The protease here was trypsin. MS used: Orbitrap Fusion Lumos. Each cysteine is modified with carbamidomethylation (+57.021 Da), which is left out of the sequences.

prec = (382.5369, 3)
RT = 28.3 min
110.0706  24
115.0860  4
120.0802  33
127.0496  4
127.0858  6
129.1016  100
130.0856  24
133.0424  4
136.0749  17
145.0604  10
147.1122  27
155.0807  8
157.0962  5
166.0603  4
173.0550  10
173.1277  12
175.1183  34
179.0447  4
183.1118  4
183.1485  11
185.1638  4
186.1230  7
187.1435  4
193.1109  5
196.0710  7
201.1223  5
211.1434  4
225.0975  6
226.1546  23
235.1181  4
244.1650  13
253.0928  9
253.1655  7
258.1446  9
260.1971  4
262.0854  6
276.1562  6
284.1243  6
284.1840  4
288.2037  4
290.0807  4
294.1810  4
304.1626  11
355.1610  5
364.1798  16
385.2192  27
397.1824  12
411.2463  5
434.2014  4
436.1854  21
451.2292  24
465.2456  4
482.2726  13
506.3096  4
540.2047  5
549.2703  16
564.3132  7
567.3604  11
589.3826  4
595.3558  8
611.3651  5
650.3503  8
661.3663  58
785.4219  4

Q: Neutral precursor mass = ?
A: Neutral mass = 3 × (m/z − 1.00728) = 1144.589 Da.

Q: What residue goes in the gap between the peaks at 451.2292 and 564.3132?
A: gap=113.0840; residue=leucine or isoleucine (L/I); residue mass=113.0841

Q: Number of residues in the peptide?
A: 10 residues.

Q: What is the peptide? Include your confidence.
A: DGSPKPIFER (confidence 99%)

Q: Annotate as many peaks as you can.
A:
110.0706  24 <?>
115.0860  4 <?>
120.0802  33 <immonium F>
127.0496  4 <?>
127.0858  6 <?>
129.1016  100 <?>
130.0856  24 <?>
133.0424  4 <?>
136.0749  17 <?>
145.0604  10 <a2>
147.1122  27 <?>
155.0807  8 <?>
157.0962  5 <?>
166.0603  4 <?>
173.0550  10 <b2>
173.1277  12 <?>
175.1183  34 <y1>
179.0447  4 <?>
183.1118  4 <?>
183.1485  11 <?>
185.1638  4 <?>
186.1230  7 <?>
187.1435  4 <?>
193.1109  5 <?>
196.0710  7 <?>
201.1223  5 <?>
211.1434  4 <?>
225.0975  6 <?>
226.1546  23 <?>
235.1181  4 <?>
244.1650  13 <?>
253.0928  9 <?>
253.1655  7 <?>
258.1446  9 <?>
260.1971  4 <?>
262.0854  6 <?>
276.1562  6 <?>
284.1243  6 <?>
284.1840  4 <?>
288.2037  4 <?>
290.0807  4 <?>
294.1810  4 <?>
304.1626  11 <y2>
355.1610  5 <?>
364.1798  16 <?>
385.2192  27 <?>
397.1824  12 <?>
411.2463  5 <?>
434.2014  4 <y3-NH3>
436.1854  21 <?>
451.2292  24 <y3>
465.2456  4 <?>
482.2726  13 <?>
506.3096  4 <?>
540.2047  5 <?>
549.2703  16 <?>
564.3132  7 <y4>
567.3604  11 <?>
589.3826  4 <?>
595.3558  8 <?>
611.3651  5 <?>
650.3503  8 <?>
661.3663  58 <y5>
785.4219  4 <?>